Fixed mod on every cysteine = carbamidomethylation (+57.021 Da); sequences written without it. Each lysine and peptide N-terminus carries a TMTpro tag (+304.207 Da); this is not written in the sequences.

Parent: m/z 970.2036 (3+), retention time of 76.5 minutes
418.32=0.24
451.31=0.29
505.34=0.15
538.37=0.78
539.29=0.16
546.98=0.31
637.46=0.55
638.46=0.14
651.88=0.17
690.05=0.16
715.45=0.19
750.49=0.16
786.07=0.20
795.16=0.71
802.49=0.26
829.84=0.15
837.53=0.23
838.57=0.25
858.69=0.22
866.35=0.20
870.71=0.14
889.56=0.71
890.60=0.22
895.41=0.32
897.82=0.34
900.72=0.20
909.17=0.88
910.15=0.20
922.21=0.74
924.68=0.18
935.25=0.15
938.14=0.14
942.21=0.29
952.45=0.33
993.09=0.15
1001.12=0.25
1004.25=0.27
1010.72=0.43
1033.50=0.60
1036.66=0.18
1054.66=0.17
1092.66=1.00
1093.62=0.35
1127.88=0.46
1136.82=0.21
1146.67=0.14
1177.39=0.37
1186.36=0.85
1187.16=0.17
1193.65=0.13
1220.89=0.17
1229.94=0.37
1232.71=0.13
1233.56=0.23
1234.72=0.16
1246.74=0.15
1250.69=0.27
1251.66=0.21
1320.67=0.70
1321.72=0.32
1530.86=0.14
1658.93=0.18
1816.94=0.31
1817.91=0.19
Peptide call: ISPLSSPCSSPLQGTPASSLVSK (99%)
PTMs: only the fixed ones
Molecular formula: C114[13C]14H216N28[15N]4O41S
Precursor error: +0.6 ppm
Matched intensity: 75%
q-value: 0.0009
Order not shown by the fragments: P3-L4, P7-C8, P11-L12, P16-A17
Fragment matches: 451.31 y1 +K; 538.37 y2 +S; 637.46 y3 +V; 750.49 y4 +L; 837.53 y5 +S; 924.68 y6 +S; 1092.66 y8 +PA; 546.98 y8++; 1193.65 y9 +T; 1250.69 y10 +G; 690.05 y11++ +Q; 795.16 y13++ +PL; 838.57 y14++ +S; 1010.72 y17++ +PCS; 418.32 b1 +I; 505.34 b2 +S; 715.45 b4 +PL; 802.49 b5 +S; 889.56 b6 +S; 1146.67 b8 +PC; 1233.56 b9 +S; 1320.67 b10 +S; 1530.86 b12 +PL; 858.69 b14++ +QG; 1816.94 b15 +T; 909.17 b15++; 993.09 b17++ +PA; 1036.66 b18++ +S; 1136.82 b20++ +SL; 1186.36 b21++ +V; 1229.94 b22++ +S; 1232.71 y10-H2O; 786.07 y13-H2O++; 1127.88 b20-H2O++; 1177.39 b21-H2O++; 1220.89 b22-H2O++; 1658.93 b13 or y14-NH3; 539.29 y2 iso1; 638.46 y3 iso1; 890.60 b6 iso1; 1093.62 y8 iso1; 1234.72 b9 iso1; 1251.66 y10 iso1; 1321.72 b10 iso1; 1817.91 b15 iso1

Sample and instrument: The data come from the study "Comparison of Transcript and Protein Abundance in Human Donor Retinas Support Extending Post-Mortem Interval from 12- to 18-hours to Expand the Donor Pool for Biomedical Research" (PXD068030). organism=Homo sapiens. Sample details: material: retina (macular punch inferior to fovea); mixed in multiplex: post-mortem interval 12 h and 18 h, 7 donors; fraction: high pH fraction 33% acetonitrile. Peptides were produced with trypsin as the protease. Note that the data were acquired on Orbitrap Eclipse with CID fragmentation. Fragments were measured at unit resolution, so match them within 0.5 m/z.